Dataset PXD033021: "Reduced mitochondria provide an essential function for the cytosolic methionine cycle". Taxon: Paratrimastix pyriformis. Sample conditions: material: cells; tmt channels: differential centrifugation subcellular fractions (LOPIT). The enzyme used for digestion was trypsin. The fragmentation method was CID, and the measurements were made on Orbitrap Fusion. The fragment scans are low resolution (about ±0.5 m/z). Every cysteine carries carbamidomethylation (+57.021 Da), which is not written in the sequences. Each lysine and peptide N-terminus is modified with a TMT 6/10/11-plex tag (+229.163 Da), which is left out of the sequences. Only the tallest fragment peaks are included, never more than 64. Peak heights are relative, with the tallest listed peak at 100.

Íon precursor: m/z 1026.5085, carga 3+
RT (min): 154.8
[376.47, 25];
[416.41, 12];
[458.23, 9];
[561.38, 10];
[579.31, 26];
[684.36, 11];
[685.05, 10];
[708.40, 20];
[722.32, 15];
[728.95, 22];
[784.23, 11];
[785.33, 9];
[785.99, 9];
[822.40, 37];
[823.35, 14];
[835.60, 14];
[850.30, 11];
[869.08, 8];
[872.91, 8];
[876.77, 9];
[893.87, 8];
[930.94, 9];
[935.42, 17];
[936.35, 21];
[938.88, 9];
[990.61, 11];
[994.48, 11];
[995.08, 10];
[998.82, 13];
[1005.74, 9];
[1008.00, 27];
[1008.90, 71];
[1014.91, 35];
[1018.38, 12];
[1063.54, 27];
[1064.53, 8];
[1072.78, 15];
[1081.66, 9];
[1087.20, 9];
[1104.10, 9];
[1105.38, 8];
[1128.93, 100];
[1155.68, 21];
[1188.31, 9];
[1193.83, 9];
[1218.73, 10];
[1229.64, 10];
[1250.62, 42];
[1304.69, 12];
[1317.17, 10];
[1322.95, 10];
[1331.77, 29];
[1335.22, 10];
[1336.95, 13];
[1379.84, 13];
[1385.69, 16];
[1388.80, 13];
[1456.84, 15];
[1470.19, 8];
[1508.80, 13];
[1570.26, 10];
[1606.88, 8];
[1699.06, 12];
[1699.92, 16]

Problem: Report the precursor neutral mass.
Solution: The neutral mass is 3076.504 Da, from (m/z − 1.00728) × 3.

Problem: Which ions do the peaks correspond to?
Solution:
ion	m/z
y3 +LQR	416.41
y4 +Y	579.31
y5 +E	708.40
y6 +N	822.40
y7 +I	935.42
y8 +Q	1063.54
y11 +SQT	1379.84
y12 +E	1508.80
b2 +EV	458.23
b8	1155.68
b10 +TE	1385.69
b11 +A	1456.84
b13++ +LE	850.30
b14++ +S	893.87
b16++ +QT	1008.00
b18++ +QI	1128.93
b21++ +NEY	1331.77
y4-H2O	561.38
b7-H2O	990.61
b21-H2O++	1322.95
y6 iso1	823.35
y8 iso1	1064.53

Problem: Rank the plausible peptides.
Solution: EVFGNMTFTEALESQTQINEYLQR
Assignment confidence: firm, 99%

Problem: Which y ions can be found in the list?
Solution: y3, y4, y5, y6, y7, y8, y11 and y12.

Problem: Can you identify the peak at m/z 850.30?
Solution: m/z 850.30 is b13++: the first 13 residues (EVFGNMTFTEALE), charge 2+.

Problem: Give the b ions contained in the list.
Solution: b2, b8, b10, b11, b13, b14, b16, b18 and b21.